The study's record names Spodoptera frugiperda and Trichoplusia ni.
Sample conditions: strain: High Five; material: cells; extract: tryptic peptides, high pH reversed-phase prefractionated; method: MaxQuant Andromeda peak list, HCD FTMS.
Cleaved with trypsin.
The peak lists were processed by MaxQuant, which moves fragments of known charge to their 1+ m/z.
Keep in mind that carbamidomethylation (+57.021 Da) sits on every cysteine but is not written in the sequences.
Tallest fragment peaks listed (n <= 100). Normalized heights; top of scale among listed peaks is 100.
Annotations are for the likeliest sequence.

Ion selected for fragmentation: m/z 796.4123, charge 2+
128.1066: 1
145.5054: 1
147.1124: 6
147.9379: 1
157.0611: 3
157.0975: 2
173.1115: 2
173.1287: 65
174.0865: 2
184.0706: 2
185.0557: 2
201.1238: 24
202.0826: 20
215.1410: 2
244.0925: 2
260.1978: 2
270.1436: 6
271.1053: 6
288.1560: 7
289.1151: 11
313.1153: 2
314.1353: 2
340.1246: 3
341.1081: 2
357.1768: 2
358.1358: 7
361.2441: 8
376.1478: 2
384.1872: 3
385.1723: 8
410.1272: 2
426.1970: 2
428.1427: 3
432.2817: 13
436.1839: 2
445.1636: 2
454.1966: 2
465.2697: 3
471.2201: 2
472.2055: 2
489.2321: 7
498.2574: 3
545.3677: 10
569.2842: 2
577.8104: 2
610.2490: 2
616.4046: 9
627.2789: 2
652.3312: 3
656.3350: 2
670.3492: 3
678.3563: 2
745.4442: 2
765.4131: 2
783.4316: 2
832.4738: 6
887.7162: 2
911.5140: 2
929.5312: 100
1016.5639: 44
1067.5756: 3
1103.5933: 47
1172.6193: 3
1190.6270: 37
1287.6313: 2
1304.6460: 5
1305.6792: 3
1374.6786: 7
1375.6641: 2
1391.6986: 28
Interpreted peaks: y1 = 147.1124, y2 = 260.1978, y3 = 361.2441, y4 = 432.2817, y5 = 545.3677, y6 = 616.4046, y7 = 745.4442, y8 = 832.4738, y9 = 929.5312, y9^2 = 465.2697, y10 = 1016.5639, y11 = 1103.5933, y12 = 1190.6270, y14 = 1391.6986, b2 = 201.1238, b3 = 288.1560, b5 = 489.2321, y9-H2O = 911.5140, y12-H2O = 1172.6193, y13-NH3 = 1287.6313, y14-NH3 = 1374.6786, b3-H2O = 270.1436, b4-H2O = 384.1872, b4-NH3 = 385.1723, b5-H2O = 471.2201, b5-NH3 = 472.2055, a2 = 173.1287, int SN-CO = 174.0865, int SN-H2O = 184.0706, int SN = 202.0826, int TL = 215.1410, int SNS-H2O = 271.1053, int SNS = 289.1151, int PSE = 314.1353, int SNSS = 376.1478, int PSEAL = 498.2574
Best candidate: SISNSSSPSEALATLK
Probability correct: 99%
Molecular formula: C66H114N18O27
Monoisotopic mass: 1590.8101 Da
Precursor error: -0.0 ppm
Bond coverage: 14 of 15
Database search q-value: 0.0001
Source protein: Cystathionine beta-synthase (LOC113504890, A0A7E5WSQ6)
Protein's organism: Trichoplusia ni
Measured neutral mass: 1590.810 Da